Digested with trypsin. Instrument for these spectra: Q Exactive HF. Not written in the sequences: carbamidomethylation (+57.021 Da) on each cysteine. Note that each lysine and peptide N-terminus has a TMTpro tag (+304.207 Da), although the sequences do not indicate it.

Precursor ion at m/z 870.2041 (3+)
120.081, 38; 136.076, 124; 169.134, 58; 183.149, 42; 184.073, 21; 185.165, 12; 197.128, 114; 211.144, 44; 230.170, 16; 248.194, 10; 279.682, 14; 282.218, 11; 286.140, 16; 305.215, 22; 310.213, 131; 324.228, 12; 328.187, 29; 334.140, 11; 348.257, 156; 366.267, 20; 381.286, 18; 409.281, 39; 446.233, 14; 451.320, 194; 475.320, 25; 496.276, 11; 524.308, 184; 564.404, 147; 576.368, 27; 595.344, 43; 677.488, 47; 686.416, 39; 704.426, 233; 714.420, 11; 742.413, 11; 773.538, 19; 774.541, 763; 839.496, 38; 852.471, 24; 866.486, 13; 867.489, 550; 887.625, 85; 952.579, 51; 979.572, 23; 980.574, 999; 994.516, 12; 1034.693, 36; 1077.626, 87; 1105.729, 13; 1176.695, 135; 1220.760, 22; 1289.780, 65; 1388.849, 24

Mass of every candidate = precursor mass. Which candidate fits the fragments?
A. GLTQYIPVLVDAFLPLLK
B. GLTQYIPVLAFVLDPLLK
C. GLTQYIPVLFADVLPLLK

Pick A, GLTQYIPVLVDAFLPLLK.

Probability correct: 0.99
Assigned peaks:
mz,ion
120.081,imm. F
136.076,imm. Y
169.134,int PV-28
183.149,int IP-28
197.128,int PV
211.144,int IP
286.140,int VDA
305.215,tag ion
310.213,int IPV
324.228,int LPL
328.187,int LVD
334.140,int DAF
409.281,int PVLV
451.320,y1
475.320,b2
524.308,int PVLVD
564.404,y2
576.368,b3
595.344,int PVLVDA
677.488,y3
686.416,b4-18
704.426,b4
774.541,y4
839.496,a5
867.489,b5
887.625,y5
952.579,a6
980.574,b6
1034.693,y6
1077.626,b7
1105.729,y7
1176.695,b8
1220.760,y8
1289.780,b9
1388.849,b10